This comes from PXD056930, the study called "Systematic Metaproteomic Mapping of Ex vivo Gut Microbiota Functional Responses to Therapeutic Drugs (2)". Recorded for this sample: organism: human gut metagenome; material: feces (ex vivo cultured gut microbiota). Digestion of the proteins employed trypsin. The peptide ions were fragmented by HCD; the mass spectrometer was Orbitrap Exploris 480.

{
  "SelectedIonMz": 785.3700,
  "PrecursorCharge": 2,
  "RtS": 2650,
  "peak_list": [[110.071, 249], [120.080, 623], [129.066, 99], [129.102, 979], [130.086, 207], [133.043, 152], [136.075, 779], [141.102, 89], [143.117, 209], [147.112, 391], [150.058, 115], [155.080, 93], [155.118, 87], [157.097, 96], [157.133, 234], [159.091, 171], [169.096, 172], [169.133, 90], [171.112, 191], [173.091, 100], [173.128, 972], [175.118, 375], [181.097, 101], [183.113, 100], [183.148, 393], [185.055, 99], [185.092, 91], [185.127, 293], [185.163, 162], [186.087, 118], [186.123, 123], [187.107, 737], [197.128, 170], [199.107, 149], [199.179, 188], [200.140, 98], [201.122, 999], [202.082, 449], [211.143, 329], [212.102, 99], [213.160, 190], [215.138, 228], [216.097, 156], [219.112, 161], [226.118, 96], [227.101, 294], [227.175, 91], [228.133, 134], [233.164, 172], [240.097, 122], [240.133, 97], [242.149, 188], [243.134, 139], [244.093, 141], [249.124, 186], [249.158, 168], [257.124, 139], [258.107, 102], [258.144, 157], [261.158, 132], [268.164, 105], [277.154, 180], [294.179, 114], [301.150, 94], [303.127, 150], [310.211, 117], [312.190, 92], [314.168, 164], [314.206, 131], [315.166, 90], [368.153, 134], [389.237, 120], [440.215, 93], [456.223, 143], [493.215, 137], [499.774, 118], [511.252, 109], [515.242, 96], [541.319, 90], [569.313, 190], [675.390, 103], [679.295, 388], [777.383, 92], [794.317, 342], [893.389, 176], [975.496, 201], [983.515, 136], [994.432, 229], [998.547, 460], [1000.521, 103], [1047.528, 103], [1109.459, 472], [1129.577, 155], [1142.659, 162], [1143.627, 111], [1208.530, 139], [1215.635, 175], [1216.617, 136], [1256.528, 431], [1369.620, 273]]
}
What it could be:
- TVLFDTVDWSAC(+57.02)R (prob. 99%)
PTMs: carbamidomethylation on C12; Elemental formula: C69H104N18O22S; Cleavages seen: 9 of 12; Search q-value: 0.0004; Residues whose order the peaks leave open: T1-V2, S10-C12
Explained peaks: {"175.118": "y1", "493.215": "y4", "679.295": "y5", "794.317": "y6", "893.389": "y7", "994.432": "y8", "1109.459": "y9", "1256.528": "y10", "1369.620": "y11", "201.122": "b2", "314.206": "b3", "183.113": "b2-H2O", "173.128": "a2", "120.080": "imm F", "133.043": "imm C(cam)", "159.091": "imm W"}